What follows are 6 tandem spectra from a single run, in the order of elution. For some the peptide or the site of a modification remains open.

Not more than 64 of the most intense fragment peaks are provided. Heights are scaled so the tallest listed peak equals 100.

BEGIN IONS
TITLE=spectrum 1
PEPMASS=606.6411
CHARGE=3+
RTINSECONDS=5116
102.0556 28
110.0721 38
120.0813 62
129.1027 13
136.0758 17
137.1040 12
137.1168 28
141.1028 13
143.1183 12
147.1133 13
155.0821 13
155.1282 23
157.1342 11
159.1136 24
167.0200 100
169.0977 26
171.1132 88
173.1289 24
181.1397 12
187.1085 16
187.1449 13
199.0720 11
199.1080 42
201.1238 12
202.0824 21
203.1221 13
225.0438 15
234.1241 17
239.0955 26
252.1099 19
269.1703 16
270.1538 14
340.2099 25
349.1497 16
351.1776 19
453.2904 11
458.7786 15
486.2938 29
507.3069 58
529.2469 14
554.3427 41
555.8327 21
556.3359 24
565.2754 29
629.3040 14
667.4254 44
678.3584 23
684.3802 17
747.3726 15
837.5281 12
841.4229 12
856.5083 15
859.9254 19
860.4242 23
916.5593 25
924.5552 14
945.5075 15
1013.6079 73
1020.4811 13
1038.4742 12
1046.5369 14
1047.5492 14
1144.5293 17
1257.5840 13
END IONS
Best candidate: VSNFLLSHEYLNMDK(+8) (more likely than not)
Ion assignments: 155.1282 (y1) | 270.1538 (y2) | 529.2469 (y8^2) | 1144.5293 (y9) | 1257.5840 (y10) | 629.3040 (y10^2) | 859.9254 (y14^2) | 187.1085 (b2) | 137.1168 (y1-H2O) | 169.0977 (b2-H2O) | 159.1136 (a2) | 102.0556 (E immonium) | 110.0721 (H immonium) | 120.0813 (F immonium) | 136.0758 (Y immonium) | 860.4242 (y14^2 13C)

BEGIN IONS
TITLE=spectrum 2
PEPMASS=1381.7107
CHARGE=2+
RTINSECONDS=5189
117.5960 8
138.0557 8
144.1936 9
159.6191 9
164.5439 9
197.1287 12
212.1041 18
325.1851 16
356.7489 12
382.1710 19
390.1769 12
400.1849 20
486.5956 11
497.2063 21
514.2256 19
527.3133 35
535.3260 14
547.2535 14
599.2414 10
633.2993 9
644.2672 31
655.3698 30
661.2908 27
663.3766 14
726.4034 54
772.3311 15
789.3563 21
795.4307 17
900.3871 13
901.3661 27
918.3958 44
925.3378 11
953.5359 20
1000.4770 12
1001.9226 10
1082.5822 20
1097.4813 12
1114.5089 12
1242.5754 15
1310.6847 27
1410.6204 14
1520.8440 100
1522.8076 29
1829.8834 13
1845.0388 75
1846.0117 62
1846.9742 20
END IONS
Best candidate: NPSTNFQEPVQPLTQQQVAQMQLK(+8) (almost certain)
Mass error: +4.3 ppm
Ion assignments: 527.3133 (y4) | 655.3698 (y5) | 726.4034 (y6) | 953.5359 (y8) | 1310.6847 (y11) | 1520.8440 (y13) | 1845.0388 (y16) | 212.1041 (b2) | 400.1849 (b4) | 514.2256 (b5) | 661.2908 (b6) | 789.3563 (b7) | 918.3958 (b8) | 1114.5089 (b10) | 1242.5754 (b11) | 382.1710 (b4-H2O) | 497.2063 (b5-NH3) | 644.2672 (b6-NH3) | 772.3311 (b7-NH3) | 900.3871 (b8-H2O) | 901.3661 (b8-NH3) | 1097.4813 (b10-NH3) | 633.2993 (a6) | 197.1287 (internal PV) | 325.1851 (internal PVQ) | 390.1769 (internal NFQ) | 535.3260 (internal PVQPL) | 547.2535 (internal PSTNF)

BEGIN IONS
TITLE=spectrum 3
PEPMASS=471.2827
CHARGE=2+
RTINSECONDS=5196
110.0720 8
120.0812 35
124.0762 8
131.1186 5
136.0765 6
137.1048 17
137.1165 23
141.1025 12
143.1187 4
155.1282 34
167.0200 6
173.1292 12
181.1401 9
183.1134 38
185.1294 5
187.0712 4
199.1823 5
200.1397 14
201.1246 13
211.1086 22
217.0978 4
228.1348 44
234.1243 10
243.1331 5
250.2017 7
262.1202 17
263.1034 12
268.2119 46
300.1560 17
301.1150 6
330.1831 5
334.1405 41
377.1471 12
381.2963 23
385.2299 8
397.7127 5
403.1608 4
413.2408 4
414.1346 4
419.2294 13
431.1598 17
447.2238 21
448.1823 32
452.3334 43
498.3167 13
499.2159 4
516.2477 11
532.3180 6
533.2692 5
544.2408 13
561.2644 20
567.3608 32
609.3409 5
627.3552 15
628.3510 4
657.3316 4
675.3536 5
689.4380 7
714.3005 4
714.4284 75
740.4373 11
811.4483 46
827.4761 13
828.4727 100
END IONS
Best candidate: INFDALLK(+8) (almost certain)
Mass error: +3.7 ppm
Ion assignments: 155.1282 (y1) | 268.2119 (y2) | 381.2963 (y3) | 452.3334 (y4) | 567.3608 (y5) | 714.4284 (y6) | 828.4727 (y7) | 228.1348 (b2) | 561.2644 (b5) | 137.1165 (y1-H2O) | 250.2017 (y2-H2O) | 811.4483 (y7-NH3) | 211.1086 (b2-NH3) | 544.2408 (b5-NH3) | 657.3316 (b6-NH3) | 200.1397 (a2) | 533.2692 (a5) | 185.1294 (internal AL) | 187.0712 (internal DA) | 234.1243 (internal NF-CO) | 262.1202 (internal NF) | 263.1034 (internal FD) | 300.1560 (internal DAL) | 334.1405 (internal FDA) | 377.1471 (internal NFD) | 413.2408 (internal DALL) | 447.2238 (internal FDAL) | 448.1823 (internal NFDA) | 120.0812 (F immonium)

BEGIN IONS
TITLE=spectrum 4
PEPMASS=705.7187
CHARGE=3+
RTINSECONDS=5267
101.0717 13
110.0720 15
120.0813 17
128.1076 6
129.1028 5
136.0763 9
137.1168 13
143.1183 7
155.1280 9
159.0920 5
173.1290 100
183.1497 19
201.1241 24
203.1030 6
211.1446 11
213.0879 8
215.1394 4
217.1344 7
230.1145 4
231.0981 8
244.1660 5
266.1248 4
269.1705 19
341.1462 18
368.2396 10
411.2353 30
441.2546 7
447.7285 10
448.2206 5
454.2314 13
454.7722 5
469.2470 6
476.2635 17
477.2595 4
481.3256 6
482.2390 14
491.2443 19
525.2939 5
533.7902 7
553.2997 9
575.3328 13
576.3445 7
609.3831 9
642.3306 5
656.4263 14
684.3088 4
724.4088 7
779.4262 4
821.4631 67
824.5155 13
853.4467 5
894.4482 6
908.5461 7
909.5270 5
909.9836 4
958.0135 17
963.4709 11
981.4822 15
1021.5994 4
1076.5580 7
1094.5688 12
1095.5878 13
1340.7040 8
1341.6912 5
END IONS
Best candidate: TVPLAGHVGFDSLPDQLVNK(+8) (almost certain)
Mass error: +4.3 ppm
Ion assignments: 155.1280 (y1) | 269.1705 (y2) | 368.2396 (y3) | 481.3256 (y4) | 609.3831 (y5) | 724.4088 (y6) | 821.4631 (y7) | 411.2353 (y7^2) | 1340.7040 (y12) | 958.0135 (y18^2) | 201.1241 (b2) | 1094.5688 (b11) | 137.1168 (y1-H2O) | 1076.5580 (b11-H2O) | 173.1290 (a2) | 183.1497 (internal PL-CO) | 211.1446 (internal PL) | 213.0879 (internal PD) | 266.1248 (internal AGH) | 341.1462 (internal PDQ) | 454.2314 (internal LPDQ) | 476.2635 (internal PLAGH) | 553.2997 (internal PDQLV) | 575.3328 (internal PLAGHV) | 101.0717 (Q immonium) | 110.0720 (H immonium) | 120.0813 (F immonium)

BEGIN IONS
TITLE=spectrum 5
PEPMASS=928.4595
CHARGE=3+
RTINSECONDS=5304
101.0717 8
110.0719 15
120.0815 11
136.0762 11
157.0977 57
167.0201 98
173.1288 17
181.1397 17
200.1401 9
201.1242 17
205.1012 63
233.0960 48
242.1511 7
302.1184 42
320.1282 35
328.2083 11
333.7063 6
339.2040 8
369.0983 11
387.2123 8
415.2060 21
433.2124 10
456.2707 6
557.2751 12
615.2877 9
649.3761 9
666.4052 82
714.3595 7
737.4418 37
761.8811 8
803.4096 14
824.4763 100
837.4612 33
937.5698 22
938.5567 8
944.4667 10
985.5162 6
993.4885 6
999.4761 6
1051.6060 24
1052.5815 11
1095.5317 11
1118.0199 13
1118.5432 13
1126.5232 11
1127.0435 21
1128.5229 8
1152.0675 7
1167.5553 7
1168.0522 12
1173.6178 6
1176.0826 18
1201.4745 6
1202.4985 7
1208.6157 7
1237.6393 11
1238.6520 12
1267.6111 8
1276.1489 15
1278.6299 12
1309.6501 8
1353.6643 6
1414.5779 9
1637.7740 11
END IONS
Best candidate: TMSIVSYNHLGNNDGENLSAPLQFR(+6) (almost certain)
Mass error: +4.5 ppm
Ion assignments: 181.1397 (y1) | 328.2083 (y2) | 456.2707 (y3) | 666.4052 (y5) | 333.7063 (y5^2) | 737.4418 (y6) | 824.4763 (y7) | 937.5698 (y8) | 1051.6060 (y9) | 944.4667 (y17^2) | 1176.0826 (y21^2) | 1276.1489 (y23^2) | 233.0960 (b2) | 320.1282 (b3) | 433.2124 (b4) | 649.3761 (y5-NH3) | 1118.0199 (y20-NH3^2) | 1167.5553 (y21-NH3^2) | 1267.6111 (y23-NH3^2) | 302.1184 (b3-H2O) | 415.2060 (b4-H2O) | 205.1012 (a2) | 173.1288 (internal SI-CO) | 201.1242 (internal SI) | 242.1511 (internal LQ) | 339.2040 (internal PLQ) | 101.0717 (Q immonium) | 110.0719 (H immonium) | 120.0815 (F immonium) | 136.0762 (Y immonium) | 1168.0522 (y21-NH3^2 13C)

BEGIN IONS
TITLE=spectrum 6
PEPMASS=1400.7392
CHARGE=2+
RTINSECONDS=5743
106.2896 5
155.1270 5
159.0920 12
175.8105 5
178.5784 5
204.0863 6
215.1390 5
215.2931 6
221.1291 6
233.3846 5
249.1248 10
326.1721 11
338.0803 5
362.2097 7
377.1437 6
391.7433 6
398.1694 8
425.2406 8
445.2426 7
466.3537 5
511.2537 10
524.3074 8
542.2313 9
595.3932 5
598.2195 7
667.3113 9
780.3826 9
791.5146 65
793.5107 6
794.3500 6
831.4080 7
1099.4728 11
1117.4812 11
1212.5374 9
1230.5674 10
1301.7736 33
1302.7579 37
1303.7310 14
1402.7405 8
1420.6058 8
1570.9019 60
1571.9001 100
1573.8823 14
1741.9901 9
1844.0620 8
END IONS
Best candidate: TFITSDFM(ox)TGIPATPGNEIPVEVVLK(+8) (highly likely)
Mass error: +5.1 ppm
Ion assignments: 155.1270 (y1) | 466.3537 (y4) | 595.3932 (y5) | 791.5146 (y7) | 1301.7736 (y12) | 1570.9019 (y15) | 249.1248 (b2) | 362.2097 (b3) | 1117.4812 (b10) | 1230.5674 (b11) | 445.2426 (b4-H2O) | 1099.4728 (b10-H2O) | 221.1291 (a2) | 215.1390 (internal IT) | 326.1721 (internal PVE) | 398.1694 (internal PGNE) | 425.2406 (internal PVEV) | 511.2537 (internal PGNEI) | 524.3074 (internal PVEVV) | 1571.9001 (y15 13C)

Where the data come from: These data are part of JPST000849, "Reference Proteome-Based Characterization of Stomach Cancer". The biological source of the sample is Homo sapiens. Digest: trypsin. Measured on Q Exactive (HCD).